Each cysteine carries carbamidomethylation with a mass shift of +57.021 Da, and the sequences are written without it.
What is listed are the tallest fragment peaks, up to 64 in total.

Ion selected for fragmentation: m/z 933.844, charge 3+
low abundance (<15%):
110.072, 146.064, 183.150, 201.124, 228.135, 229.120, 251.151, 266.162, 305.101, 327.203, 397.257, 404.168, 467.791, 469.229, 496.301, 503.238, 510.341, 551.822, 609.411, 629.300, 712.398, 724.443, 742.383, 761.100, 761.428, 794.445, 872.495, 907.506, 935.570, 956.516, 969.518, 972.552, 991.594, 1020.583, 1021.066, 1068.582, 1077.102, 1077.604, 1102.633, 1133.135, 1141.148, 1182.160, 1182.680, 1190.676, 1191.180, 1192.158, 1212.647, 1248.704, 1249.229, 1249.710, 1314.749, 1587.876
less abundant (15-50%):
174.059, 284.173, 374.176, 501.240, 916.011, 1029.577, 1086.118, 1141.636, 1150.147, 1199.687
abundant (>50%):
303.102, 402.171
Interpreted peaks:
- y(2), 284.17
- y(3), 397.26
- y(4), 510.34
- y(5), 609.41
- y(6), 724.44
- y(8)++, 467.79
- y(9), 991.59
- y(9)++, 496.30
- y(11), 1248.70
- y(14), 1587.88
- y(14)++, 794.45
- y(15)++, 872.50
- y(16)++, 916.01
- y(17)++, 972.55
- y(18)++, 1029.58
- y(19)++, 1086.12
- y(20)++, 1150.15
- y(21)++, 1199.69
- b(1), 174.06
- b(2), 303.10
- b(3), 402.17
- b(4), 501.24
- b(5), 629.30
- b(6), 742.38
- b(8), 969.52
- b(10), 1212.65
- y(2)-H2O, 266.16
- y(10)-NH3, 1102.63
- y(10)-NH3++, 551.82
- y(16)-NH3++, 907.51
- y(18)-NH3++, 1021.07
- y(19)-NH3++, 1077.60
- y(20)-H2O++, 1141.15
- y(20)-NH3++, 1141.64
- y(21)-H2O++, 1190.68
- a(1), 146.06
- a(3), 374.18
- internal LS, 201.12
- internal VQ, 228.14
- internal EV, 229.12
- internal IH, 251.15
- internal VVQ, 327.20
- internal PIEE, 469.23
- immonium H, 110.07
- y(21)-H2O++ isotope, 1191.18
Peptide: (ac)-MEVVQLNLSRPIEEQGPLDVIIHK
Match confidence: secure, 99%
Modifications: acetylation on the N-terminus
Calculated monoisotopic mass: 2798.5001 Da
Explained intensity: 91%
Cleavages seen: 18 of 23
Protein: Inositol-tetrakisphosphate 1-kinase (ITPK1, Q13572)
Position in protein: 36-59

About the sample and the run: The sample under study is from Homo sapiens. Fragmentation technique: HCD.